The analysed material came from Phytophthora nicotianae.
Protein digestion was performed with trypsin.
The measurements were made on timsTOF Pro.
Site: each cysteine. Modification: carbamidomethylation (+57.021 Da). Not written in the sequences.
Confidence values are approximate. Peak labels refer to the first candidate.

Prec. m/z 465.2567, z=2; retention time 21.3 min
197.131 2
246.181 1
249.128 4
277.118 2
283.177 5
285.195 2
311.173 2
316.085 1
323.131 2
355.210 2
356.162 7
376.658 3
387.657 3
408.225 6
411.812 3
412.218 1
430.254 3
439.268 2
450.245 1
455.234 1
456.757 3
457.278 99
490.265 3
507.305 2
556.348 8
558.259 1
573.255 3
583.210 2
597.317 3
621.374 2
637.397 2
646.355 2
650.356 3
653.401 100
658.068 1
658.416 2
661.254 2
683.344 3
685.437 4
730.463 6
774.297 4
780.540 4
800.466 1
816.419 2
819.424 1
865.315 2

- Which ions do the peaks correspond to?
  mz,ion
246.181,y2 +VK
457.278,y5 +PGG
556.348,y6 +V
653.401,y7 +P
800.466,y8 +F
277.118,b2 +EF
285.195,y3-H2O
356.162,b3-H2O
455.234,b4-H2O
311.173,internal VPGG
408.225,internal PVPGG

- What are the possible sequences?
  EFPVPGGVK 99%

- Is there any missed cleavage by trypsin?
  It has none.